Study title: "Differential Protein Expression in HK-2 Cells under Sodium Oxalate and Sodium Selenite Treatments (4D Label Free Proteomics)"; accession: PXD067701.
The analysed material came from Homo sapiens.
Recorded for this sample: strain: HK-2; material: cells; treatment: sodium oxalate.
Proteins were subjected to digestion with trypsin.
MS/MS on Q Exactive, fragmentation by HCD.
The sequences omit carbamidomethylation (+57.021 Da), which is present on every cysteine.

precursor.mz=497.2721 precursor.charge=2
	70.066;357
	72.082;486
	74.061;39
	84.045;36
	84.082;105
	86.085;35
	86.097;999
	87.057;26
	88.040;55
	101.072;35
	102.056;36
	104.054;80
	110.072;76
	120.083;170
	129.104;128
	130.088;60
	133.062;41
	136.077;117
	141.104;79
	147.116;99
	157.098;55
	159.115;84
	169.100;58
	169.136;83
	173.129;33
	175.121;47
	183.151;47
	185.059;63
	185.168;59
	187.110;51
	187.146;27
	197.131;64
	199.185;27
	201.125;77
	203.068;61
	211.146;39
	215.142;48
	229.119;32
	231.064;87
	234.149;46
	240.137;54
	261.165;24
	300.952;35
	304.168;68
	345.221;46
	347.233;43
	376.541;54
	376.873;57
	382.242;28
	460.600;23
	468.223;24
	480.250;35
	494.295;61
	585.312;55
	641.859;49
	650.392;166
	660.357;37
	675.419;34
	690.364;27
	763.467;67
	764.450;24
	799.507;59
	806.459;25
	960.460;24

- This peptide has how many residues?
  9 amino acid residues.

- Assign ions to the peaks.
  - y1 +K, 147.12
- y2 +S, 234.15
- y3 +L, 347.23
- y4 +F, 494.30
- y6 +GV, 650.39
- y7 +I, 763.47
- y7^2, 382.24
- b2 +DD, 231.06
- y1-18, 129.10
- y1-17, 130.09
- a1, 88.04
- a2, 203.07
- internal-GV, 157.10
- internal-LS-28, 173.13
- internal-LS, 201.13
- internal-DI, 229.12
- internal-GVF, 304.17
- imm. V, 72.08
- imm. K-17, 84.08
- imm. L/I, 86.10
- imm. F, 120.08

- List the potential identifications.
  {"DDIGVFLSK": "99%"}

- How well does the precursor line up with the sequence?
  With a calculated m/z of 497.2662, the error comes to +11.9 ppm.

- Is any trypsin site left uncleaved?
  No missed cleavages.